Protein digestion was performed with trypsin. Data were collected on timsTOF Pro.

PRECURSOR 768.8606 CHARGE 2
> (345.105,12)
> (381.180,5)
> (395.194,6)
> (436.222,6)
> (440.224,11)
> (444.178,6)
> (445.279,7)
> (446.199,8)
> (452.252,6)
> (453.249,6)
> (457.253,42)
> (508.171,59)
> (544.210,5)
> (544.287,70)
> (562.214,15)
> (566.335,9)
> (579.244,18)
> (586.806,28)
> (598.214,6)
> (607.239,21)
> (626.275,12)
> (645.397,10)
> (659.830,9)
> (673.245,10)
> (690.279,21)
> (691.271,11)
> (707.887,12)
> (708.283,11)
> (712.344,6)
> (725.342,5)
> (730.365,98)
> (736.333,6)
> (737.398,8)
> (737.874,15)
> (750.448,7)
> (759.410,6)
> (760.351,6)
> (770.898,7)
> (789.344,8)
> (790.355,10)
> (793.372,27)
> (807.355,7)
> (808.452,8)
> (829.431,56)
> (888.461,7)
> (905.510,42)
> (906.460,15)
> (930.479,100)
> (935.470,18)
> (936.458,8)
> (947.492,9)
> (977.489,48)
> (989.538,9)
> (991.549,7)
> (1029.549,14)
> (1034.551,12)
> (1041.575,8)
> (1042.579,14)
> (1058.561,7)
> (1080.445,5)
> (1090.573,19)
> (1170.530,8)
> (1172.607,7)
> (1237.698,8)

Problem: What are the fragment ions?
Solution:
ion	m/z
y4	457.253
y5 +S	544.287
y6 +W	730.365
y7 +V	829.431
y8 +T	930.479
y9 +V	1029.549
b4	508.171
b5 +V	607.239
b6 +T	708.283
b7 +V	807.355
y4-NH3	440.224
y6-H2O	712.344
b6-H2O	690.279
b7-H2O	789.344
a5	579.244
prec-NH3²⁺	760.351
DND internal	345.105

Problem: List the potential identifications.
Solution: YDNDVTVWSPQGR (firm, 99%)

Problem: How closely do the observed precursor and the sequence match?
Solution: The calculated m/z equals 768.8575; accordingly, the error equals +4.0 ppm.